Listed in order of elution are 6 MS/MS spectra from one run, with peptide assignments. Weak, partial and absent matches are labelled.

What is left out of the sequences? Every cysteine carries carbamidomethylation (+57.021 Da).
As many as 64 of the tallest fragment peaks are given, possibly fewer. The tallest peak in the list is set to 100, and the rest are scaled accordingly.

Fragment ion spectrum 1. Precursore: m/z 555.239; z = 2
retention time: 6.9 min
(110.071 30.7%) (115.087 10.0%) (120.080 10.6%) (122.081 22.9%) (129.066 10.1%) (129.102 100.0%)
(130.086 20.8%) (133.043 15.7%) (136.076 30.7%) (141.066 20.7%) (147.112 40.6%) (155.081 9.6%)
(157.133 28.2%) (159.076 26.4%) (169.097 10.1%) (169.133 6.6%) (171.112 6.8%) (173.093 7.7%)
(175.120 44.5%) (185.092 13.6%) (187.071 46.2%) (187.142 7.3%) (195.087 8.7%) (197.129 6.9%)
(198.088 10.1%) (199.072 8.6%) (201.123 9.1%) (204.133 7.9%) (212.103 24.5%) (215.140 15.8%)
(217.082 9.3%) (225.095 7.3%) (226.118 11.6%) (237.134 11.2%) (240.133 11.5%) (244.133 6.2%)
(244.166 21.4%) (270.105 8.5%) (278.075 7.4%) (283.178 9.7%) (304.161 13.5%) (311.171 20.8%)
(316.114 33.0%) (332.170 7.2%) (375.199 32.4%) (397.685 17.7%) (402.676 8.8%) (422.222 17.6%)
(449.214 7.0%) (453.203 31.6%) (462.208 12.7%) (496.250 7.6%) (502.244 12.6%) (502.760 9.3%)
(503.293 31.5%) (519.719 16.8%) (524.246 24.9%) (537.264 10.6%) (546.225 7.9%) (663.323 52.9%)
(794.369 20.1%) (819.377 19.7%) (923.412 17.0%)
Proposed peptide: ADEMCKAER
Confidence: high, 99%
Formula: C42H72N14O17S2
Bond coverage: 8 of 8
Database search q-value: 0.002
Fragment matches: 175.120 is y1, 304.161 is y2, 375.199 is y3, 503.293 is y4, 663.323 is y5, 332.170 is y5++, 794.369 is y6, 397.685 is y6++, 923.412 is y7, 462.208 is y7++, 519.719 is y8++, 187.071 is b2, 316.114 is b3, 453.203 is y7-H2O++, 159.076 is a2, 133.043 is Imm-C(cam)

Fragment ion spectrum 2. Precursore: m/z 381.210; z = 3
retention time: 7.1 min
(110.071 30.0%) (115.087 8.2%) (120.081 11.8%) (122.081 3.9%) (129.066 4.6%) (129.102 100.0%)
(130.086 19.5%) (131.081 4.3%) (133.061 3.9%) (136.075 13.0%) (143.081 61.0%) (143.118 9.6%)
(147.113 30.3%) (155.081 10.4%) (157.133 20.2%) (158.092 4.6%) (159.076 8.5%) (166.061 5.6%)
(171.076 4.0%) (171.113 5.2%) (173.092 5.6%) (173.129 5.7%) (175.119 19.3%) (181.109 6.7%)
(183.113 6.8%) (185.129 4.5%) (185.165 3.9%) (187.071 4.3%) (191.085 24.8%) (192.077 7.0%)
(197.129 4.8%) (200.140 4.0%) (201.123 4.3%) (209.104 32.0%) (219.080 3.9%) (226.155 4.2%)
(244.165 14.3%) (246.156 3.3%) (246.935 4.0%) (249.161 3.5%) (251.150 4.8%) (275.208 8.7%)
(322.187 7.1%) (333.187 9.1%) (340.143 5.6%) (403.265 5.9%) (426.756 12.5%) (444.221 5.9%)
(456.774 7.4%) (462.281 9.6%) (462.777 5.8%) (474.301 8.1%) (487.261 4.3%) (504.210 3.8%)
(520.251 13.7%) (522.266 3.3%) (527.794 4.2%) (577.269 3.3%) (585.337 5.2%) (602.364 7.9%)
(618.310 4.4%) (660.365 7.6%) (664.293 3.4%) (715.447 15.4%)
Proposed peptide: SMAHIQAGAKK
Confidence: high, 99%
Formula: C48H84N16O14S
Bond coverage: 9 of 10
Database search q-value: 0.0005
Fragment matches: 147.113 is y1, 275.208 is y2, 403.265 is y4, 474.301 is y5, 602.364 is y6, 715.447 is y7, 426.756 is y8++, 527.794 is y10++, 219.080 is b2, 129.102 is y1-H2O, 130.086 is y1-NH3, 585.337 is y6-NH3, 191.085 is a2, 322.187 is internal-AHI, 340.143 is internal-MAH, 110.071 is Imm-H

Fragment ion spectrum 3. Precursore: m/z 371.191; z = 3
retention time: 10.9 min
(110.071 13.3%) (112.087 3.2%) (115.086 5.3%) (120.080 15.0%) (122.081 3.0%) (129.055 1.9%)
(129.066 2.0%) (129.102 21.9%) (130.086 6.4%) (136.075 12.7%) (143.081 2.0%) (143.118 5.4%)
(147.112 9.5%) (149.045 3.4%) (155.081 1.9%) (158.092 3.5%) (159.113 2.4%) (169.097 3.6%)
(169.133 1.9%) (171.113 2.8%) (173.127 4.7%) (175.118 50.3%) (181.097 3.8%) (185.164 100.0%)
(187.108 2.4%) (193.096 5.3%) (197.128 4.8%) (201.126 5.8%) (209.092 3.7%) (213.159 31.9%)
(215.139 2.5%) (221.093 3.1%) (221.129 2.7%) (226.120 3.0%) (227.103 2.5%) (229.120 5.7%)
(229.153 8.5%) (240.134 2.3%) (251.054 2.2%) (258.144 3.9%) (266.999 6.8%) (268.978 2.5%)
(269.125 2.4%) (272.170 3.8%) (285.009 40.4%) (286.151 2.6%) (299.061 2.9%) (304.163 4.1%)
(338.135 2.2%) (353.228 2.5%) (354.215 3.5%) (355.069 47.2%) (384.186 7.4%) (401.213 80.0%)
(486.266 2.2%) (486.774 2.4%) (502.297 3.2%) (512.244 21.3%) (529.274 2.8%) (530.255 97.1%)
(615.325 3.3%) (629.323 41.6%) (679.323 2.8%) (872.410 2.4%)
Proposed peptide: AAPAAQAEPER with an M+1 precursor
Confidence: medium, 80%
Fragment matches: 175.118 is y1, 304.163 is y2, 401.213 is y3, 530.255 is y4, 143.081 is b2, 240.134 is b3, 158.092 is y1-NH3, 286.151 is y2-H2O, 384.186 is y3-NH3, 512.244 is y4-H2O, 115.086 is a2, 112.087 is Imm-R-NH3

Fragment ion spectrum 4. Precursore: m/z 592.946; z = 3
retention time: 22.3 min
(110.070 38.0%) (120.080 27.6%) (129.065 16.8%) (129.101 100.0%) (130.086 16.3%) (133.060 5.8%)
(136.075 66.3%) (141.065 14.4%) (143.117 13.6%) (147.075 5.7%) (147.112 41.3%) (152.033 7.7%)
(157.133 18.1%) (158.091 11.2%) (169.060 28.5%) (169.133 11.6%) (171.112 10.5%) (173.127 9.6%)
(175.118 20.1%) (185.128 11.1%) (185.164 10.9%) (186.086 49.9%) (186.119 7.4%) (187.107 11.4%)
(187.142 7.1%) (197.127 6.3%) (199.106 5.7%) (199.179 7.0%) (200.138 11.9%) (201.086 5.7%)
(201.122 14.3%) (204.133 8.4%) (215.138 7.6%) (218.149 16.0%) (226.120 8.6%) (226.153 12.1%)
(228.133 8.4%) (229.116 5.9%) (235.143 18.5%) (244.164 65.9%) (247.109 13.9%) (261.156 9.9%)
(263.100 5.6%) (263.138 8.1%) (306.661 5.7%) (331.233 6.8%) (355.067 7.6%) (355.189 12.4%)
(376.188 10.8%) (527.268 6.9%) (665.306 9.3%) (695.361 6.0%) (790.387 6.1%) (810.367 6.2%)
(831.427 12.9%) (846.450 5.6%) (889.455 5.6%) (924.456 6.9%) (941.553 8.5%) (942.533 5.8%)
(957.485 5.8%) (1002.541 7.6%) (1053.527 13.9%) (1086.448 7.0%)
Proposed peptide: GQYVM[Oxidation]EPSHYEPVPK
Confidence: fairly high, 90%
Formula: C80H117N19O25S
Bond coverage: 5 of 14
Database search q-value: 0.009
Fragment matches: 147.112 is y1, 244.164 is y2, 1053.527 is y9, 527.268 is y9++, 665.306 is y11++, 186.086 is b2, 129.101 is y1-H2O, 130.086 is y1-NH3, 226.153 is y2-H2O, 169.060 is b2-NH3, 158.091 is a2, 110.070 is Imm-H, 136.075 is Imm-Y

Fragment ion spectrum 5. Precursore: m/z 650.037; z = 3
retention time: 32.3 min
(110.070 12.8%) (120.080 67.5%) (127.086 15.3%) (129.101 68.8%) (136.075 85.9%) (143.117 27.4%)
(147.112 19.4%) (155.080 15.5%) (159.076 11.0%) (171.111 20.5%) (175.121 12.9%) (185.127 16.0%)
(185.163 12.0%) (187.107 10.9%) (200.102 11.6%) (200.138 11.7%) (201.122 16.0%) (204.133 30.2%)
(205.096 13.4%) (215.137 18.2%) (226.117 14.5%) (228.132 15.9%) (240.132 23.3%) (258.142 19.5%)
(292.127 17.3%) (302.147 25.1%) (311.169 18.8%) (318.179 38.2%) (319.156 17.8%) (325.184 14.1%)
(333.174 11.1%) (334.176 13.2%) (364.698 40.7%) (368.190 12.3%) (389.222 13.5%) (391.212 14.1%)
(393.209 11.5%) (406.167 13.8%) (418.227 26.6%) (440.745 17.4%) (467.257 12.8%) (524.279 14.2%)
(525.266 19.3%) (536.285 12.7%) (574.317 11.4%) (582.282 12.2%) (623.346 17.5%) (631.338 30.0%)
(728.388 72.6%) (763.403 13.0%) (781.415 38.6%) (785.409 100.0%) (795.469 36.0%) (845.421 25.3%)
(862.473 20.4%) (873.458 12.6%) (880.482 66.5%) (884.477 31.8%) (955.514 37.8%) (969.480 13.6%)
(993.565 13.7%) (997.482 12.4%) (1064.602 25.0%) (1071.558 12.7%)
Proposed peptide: EKPQVAQVIAVGPGGVVDGK
Confidence: high, 99%
Formula: C86H146N24O27
Bond coverage: 13 of 19
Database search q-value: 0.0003
Fragment matches: 147.112 is y1, 204.133 is y2, 319.156 is y3, 418.227 is y4, 574.317 is y6, 631.338 is y7, 728.388 is y8, 364.698 is y8++, 785.409 is y9, 393.209 is y9++, 884.477 is y10, 955.514 is y11, 258.142 is b2, 781.415 is b7, 391.212 is b7++, 880.482 is b8, 440.745 is b8++, 993.565 is b9, 1064.602 is b10, 129.101 is y1-H2O, 187.107 is y2-NH3, 240.132 is b2-H2O, 318.179 is b6-H2O++, 763.403 is b7-H2O, 862.473 is b8-H2O, 127.086 is internal-GP-CO, 143.117 is internal-VA-CO, 155.080 is internal-GP, 171.111 is internal-VA, 185.127 is internal-IA, 200.102 is internal-AQ, 200.138 is internal-QV-CO, 226.117 is internal-PQ, 228.132 is internal-QV, 311.169 is internal-VGPG, 325.184 is internal-PQV, 524.279 is internal-PQVAQ, 525.266 is internal-PGGVVD, 623.346 is internal-PQVAQV

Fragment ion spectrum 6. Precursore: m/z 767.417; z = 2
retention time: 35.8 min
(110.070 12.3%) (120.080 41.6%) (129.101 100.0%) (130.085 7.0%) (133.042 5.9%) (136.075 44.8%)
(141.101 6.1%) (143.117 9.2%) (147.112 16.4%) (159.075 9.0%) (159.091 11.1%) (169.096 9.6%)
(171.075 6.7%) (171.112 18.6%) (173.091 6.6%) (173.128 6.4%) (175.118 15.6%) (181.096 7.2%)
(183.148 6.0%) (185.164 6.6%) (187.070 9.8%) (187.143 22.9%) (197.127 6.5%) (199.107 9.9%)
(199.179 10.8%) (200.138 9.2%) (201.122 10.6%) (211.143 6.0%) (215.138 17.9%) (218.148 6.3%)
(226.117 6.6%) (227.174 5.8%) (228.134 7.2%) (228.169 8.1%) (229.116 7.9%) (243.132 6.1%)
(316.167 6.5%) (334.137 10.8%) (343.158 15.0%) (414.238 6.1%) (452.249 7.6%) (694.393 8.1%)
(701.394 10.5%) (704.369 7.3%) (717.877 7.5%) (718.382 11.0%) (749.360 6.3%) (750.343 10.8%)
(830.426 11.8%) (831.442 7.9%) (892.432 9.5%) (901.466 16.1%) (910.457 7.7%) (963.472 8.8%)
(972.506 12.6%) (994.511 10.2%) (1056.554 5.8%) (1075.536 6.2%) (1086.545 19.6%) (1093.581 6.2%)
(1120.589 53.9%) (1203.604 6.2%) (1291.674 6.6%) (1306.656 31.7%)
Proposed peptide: VKGEPLTDFIGTTR
Confidence: fairly high, 90%
Formula: C68H112N18O22
Bond coverage: 5 of 13
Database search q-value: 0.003
Fragment matches: 175.118 is y1, 910.457 is y8, 1120.589 is y10, 1306.656 is y12, 717.877 is y13++, 228.169 is b2, 211.143 is b2-NH3, 120.080 is Imm-F, 718.382 is y13++ M+1

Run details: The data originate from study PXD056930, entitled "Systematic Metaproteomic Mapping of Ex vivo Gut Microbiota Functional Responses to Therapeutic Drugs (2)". Experimental condition: organism: human gut metagenome; material: feces (ex vivo cultured gut microbiota). Proteolysis: trypsin. Tandem mass spectra were obtained on Orbitrap Exploris 480 by means of HCD fragmentation.